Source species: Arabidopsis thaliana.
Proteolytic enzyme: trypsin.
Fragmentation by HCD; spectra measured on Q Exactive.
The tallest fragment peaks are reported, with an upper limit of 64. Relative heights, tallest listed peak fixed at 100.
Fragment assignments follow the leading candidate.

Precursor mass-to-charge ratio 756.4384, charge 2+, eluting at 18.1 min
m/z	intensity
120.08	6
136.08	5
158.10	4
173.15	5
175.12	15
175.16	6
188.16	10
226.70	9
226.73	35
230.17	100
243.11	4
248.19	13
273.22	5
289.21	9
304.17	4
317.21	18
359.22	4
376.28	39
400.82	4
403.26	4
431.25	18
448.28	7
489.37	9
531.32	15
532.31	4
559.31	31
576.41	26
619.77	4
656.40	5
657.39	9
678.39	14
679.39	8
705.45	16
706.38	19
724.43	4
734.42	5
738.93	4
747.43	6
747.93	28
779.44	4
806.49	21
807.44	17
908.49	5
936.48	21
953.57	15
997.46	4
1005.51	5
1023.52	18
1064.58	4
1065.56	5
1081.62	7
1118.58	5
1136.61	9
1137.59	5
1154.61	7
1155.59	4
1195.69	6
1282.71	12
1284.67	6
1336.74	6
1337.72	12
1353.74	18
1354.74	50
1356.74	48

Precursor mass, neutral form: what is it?
M = (m/z − 1.00728) × 2 = 1510.862 Da.

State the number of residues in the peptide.
9 residues long.

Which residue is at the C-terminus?
K = lysine.

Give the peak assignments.
376.28 y1
489.37 y2
576.41 y3
705.45 y4
806.49 y5
953.57 y6
1081.62 y7
1195.69 y8
317.21 b1
431.25 b2
559.31 b3
706.38 b4
807.44 b5
936.48 b6
1023.52 b7
1136.61 b8
1064.58 y7-NH3
532.31 y7-H2O 2+
1005.51 b7-H2O
1118.58 b8-H2O
289.21 a1
403.26 a2
531.32 a3
678.39 a4
779.44 a5
908.49 a6
747.43 prec-H2O 2+
747.93 prec-NH3 2+
243.11 internal-NQ
120.08 imm. F
230.17 intact tag
679.39 a4 13C

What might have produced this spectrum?
1. (+229.16)-SNQFTESLK(+229.16) | 0.99

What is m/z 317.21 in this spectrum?
m/z 317.21 is assigned as b1, that is, the first residue (S), charge 1+.

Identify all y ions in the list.
y1, y2, y3, y4, y5, y6, y7 and y8.

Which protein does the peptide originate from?
Protein MAEA homolog (MAEA, Q9M2V9), residues 34 to 42; number of other genes with the same peptide: 2.